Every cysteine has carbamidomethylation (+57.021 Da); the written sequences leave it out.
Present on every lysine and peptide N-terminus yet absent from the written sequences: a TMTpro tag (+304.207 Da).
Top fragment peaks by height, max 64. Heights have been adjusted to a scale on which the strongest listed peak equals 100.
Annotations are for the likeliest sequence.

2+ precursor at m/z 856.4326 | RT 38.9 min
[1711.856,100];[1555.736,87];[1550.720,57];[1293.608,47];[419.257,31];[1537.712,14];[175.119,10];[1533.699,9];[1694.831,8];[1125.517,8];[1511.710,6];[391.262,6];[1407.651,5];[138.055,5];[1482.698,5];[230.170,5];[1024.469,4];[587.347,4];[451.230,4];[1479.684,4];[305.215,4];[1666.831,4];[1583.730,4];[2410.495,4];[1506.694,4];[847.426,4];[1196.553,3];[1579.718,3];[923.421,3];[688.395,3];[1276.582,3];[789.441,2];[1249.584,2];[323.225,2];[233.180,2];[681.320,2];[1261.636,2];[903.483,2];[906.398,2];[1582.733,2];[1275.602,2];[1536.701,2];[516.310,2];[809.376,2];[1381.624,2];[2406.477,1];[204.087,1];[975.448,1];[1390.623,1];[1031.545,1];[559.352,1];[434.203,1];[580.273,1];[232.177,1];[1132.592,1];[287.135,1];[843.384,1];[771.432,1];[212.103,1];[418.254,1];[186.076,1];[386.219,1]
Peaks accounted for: p = 1711.86 | y11 = 1293.61 | b1 = 419.26 | y1 = 175.12 | y9 = 1125.52 | a1 = 391.26 | y8 = 1024.47 | b3 = 587.35 | y3 = 451.23 | intact tag = 305.22 | p-H2O++ = 847.43 | y10 = 1196.55 | y7 = 923.42 | b4 = 688.40 | y11-NH3 = 1276.58 | b5 = 789.44 | y5 = 681.32 | b9 = 1261.64 | b6 = 903.48 | y7-NH3 = 906.40 | y11-H2O = 1275.60 | b2 = 516.31 | y6 = 809.38 | b7 = 1031.55 | a3 = 559.35 | y3-NH3 = 434.20 | y4 = 580.27 | b8 = 1132.59 | y2-NH3 = 287.14 | b5-H2O = 771.43
Best match: NPATTNQTEFER
Conf.: very high
Modified residues: only the fixed ones
Error: +0.5 ppm
Bond coverage: 10 of 11
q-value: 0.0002
Protein match: Cyclin-dependent kinase 9 (Cdk9, Q641Z4)
Organism: Rattus norvegicus
Measured neutral mass: 1710.851 Da

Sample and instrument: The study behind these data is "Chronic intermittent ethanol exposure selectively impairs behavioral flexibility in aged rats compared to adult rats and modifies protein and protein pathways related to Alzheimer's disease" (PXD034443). The sample originates from Rattus norvegicus. Recorded for this sample: material: hippocampus; time: young adult (8 weeks old at start); tmt mix: ethanol gavage and water gavage rats; fraction: 12. Protease for the digest: trypsin. Acquisition was done on Q Exactive HF.